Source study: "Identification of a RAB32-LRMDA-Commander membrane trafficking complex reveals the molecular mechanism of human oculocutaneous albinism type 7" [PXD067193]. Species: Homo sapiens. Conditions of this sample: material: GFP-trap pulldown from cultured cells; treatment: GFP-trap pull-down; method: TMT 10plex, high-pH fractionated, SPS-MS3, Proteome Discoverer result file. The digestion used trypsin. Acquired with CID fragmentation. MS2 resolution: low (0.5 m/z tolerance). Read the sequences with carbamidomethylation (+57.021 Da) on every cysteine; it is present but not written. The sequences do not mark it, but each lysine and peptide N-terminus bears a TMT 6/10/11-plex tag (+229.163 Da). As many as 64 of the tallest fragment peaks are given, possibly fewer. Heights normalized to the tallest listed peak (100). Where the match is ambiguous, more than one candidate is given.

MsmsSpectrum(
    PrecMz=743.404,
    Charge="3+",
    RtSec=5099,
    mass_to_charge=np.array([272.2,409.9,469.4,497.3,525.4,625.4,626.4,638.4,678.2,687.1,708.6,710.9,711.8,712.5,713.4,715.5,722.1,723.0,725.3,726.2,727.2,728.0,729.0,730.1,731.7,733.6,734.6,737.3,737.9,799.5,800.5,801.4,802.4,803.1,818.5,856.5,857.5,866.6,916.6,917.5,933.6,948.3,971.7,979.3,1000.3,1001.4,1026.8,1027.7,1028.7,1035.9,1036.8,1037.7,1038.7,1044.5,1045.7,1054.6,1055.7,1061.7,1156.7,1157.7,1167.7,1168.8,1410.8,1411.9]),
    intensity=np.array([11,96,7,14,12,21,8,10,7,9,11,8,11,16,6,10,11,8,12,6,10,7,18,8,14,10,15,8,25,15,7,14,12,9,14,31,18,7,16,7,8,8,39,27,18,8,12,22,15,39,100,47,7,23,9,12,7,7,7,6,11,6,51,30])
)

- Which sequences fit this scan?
  GPIQSSGPTIQDYLNRPR
Confidence: confident, 99%

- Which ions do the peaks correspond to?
  y2 = 272.2 | y6 = 818.5 | y6 2+ = 409.9 | y7 = 933.6 | y8 = 1061.7 | y11 2+ = 687.1 | y12 2+ = 715.5 | y15 2+ = 866.6 | y17 2+ = 971.7 | b3 = 497.3 | b4 = 625.4 | b5 = 712.5 | b6 = 799.5 | b7 = 856.5 | b9 = 1054.6 | b10 = 1167.7 | b12 = 1410.8 | b16 2+ = 979.3 | b17 2+ = 1027.7 | y6-NH3 = 801.4 | y7-NH3 = 916.6 | y8-NH3 = 1044.5 | y9-H2O = 1156.7 | a3 = 469.4 | y10 2+ or y5-NH3 = 638.4 | b4 13C = 626.4 | b5 13C = 713.4 | b7 13C = 857.5 | y7-NH3 13C = 917.5 | y8-NH3 13C = 1045.7 | b9 13C = 1055.7 | b10 13C = 1168.8 | b12 13C = 1411.9

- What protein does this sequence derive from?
  Protein FAM133B (FAM133B, Q5BKY9), residues 21 to 38.

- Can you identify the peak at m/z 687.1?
  The signal at m/z 687.1 corresponds to y11 2+, namely the last 11 residues (PTIQDYLNRPR), charge 2+.

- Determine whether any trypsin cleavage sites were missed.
  No missed cleavages.

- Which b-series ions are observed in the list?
  b3, b4, b5, b6, b7, b9, b10, b12, b16 and b17.